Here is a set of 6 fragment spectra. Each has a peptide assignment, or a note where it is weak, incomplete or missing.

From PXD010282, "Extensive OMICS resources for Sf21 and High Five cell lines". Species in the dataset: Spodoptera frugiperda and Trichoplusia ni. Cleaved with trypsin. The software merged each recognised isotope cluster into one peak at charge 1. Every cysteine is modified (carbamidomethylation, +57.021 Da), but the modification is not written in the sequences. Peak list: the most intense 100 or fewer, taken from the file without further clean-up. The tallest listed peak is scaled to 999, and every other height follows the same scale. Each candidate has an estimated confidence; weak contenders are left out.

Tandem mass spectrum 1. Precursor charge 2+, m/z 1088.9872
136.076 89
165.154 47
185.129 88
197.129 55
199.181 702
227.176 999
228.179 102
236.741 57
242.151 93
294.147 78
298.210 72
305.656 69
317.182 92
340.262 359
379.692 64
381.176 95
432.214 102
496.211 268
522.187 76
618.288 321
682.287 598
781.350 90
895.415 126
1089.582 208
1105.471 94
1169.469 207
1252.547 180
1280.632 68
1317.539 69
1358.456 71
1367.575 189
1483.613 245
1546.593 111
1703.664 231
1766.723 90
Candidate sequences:
  LLLAGYDDFNCNVWDSM[Oxidation]K 99%
Monoisotopic mass: 2175.9605 Da
Labelled peaks: 294.147 = y2, 381.176 = y3, 496.211 = y4, 682.287 = y5, 781.350 = y6, 895.415 = y7, 1169.469 = y9, 1546.593 = y12, 227.176 = b2, 340.262 = b3, 317.182 = y3-64, 618.288 = y5-64, 1105.471 = y9-64, 1252.547 = y10-64, 1367.575 = y11-64, 199.181 = a2, 185.129 = int(LA), 242.151 = int(LAG), 298.210 = int(LLA), 136.076 = imm Y, 228.179 = b2+i

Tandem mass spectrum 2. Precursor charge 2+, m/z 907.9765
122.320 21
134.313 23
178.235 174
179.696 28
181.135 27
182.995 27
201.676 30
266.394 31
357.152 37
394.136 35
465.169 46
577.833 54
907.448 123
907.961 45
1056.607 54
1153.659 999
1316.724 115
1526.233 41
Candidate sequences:
  AANNGAYPPDLSLIVSGR 60%
  anything else 40%
Labelled peaks: 1056.607 = y10, 1153.659 = y11, 1316.724 = y12, 357.152 = int(ANNG)

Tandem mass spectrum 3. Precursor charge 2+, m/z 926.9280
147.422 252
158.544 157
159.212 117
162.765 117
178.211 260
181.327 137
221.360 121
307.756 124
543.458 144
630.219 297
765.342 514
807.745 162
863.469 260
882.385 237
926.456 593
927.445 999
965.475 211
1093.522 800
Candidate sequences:
  QGAENM[Oxidation]IQSISSSNQSR 60%
  anything else 40%
Labelled peaks: 765.342 = y7, 965.475 = y9, 1093.522 = y10, 630.219 = b6-17

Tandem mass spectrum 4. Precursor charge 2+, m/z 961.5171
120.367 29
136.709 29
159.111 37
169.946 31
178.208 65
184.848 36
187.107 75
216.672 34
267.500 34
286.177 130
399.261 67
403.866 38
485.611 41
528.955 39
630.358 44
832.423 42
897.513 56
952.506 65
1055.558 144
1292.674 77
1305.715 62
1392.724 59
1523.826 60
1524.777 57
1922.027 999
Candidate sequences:
  SVVLMSHLGRPDGQANLK 90%
Monoisotopic mass: 1921.0204 Da
Labelled peaks: 630.358 = y6, 1055.558 = y10, 1305.715 = y12, 1392.724 = y13, 187.107 = b2, 286.177 = b3, 399.261 = b4, 1292.674 = b12, 159.111 = a2, 952.506 = prec-18(2+), 1922.027 = prec

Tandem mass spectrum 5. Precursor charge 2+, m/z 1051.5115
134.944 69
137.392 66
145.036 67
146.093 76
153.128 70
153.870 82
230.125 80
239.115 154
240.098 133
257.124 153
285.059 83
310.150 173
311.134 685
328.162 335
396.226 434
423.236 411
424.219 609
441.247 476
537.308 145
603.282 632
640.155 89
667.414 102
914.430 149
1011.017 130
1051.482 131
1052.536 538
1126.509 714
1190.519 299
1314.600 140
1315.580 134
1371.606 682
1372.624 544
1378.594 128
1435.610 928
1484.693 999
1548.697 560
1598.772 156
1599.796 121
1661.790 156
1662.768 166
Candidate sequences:
  QQAIILGTSPDM[Oxidation]IDNAENR 90%
Monoisotopic mass: 2101.0110 Da
Labelled peaks: 603.282 = y5, 1190.519 = y10, 1378.594 = y12, 1435.610 = y13, 1548.697 = y14, 1661.790 = y15, 257.124 = b2, 328.162 = b3, 441.247 = b4, 667.414 = b6, 914.430 = y8-64, 1126.509 = y10-64, 1314.600 = y12-64, 1371.606 = y13-64, 1484.693 = y14-64, 239.115 = b2-18, 240.098 = b2-17, 310.150 = b3-18, 311.134 = b3-17, 423.236 = b4-18, 424.219 = b4-17, 537.308 = b5-17

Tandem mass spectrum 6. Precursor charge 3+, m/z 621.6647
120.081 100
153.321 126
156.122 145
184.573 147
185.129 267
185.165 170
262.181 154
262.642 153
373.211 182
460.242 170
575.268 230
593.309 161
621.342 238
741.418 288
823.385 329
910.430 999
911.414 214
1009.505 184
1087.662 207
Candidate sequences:
  LALVTGGEIVSTFDSPEK 90%
Monoisotopic mass: 1861.9673 Da
Labelled peaks: 373.211 = y3, 460.242 = y4, 575.268 = y5, 823.385 = y7, 910.430 = y8, 185.129 = b2, 741.418 = b8, 120.081 = imm F